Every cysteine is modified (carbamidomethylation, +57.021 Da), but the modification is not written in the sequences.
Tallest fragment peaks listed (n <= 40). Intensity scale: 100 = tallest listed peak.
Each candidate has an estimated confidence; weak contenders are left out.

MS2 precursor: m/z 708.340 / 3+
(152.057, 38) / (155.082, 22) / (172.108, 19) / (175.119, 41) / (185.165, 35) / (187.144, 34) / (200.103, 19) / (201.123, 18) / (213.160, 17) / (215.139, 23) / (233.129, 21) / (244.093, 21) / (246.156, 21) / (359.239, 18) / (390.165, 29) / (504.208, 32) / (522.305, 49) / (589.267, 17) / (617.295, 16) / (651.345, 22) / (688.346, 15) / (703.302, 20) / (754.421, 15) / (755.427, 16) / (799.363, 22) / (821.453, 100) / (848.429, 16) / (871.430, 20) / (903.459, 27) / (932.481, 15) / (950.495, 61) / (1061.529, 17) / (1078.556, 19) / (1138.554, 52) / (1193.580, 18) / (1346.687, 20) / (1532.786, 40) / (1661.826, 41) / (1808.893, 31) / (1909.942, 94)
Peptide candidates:
1. QAPYENLNDQELGEYLAR [near certain]
PTMs: none | Chemical formula: C92H139N25O33 | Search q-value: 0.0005 | Source protein: Secretogranin-2 (Scg2, Q03517) | Protein positions: 493-510 | Precursor neutral mass: 2121.998 Da
Marked peaks:
  172.108 a2
  175.119 y1
  200.103 b2
  244.093 int(EN)
  246.156 y2
  359.239 y3
  390.165 int(PYE)
  504.208 int(PYEN)
  522.305 y4
  589.267 b5
  617.295 int(PYENL)
  651.345 y5
  703.302 b6
  799.363 b7-NH3
  821.453 y7
  932.481 y8-H2O
  950.495 y8
  1061.529 y9-NH3
  1078.556 y9
  1193.580 y10

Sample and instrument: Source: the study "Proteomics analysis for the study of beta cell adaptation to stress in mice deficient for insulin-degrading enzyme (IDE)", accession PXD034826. The sample comes from Mus musculus. Islets (~100 per mouse) lysed in RIPA, ethanol-precipitated, reduced/alkylated (TCEP/CAA), trypsin digested; nanoLC on 50 cm C18 column, 180 min gradient, Q Exactive Plus, top-10 data-dependent HCD, triplicate injections. Experimental condition: strain: NOD; material: pancreatic islets. Protein digestion was performed with trypsin. Where isotope peaks gave a fragment's charge, it was converted to its singly charged m/z.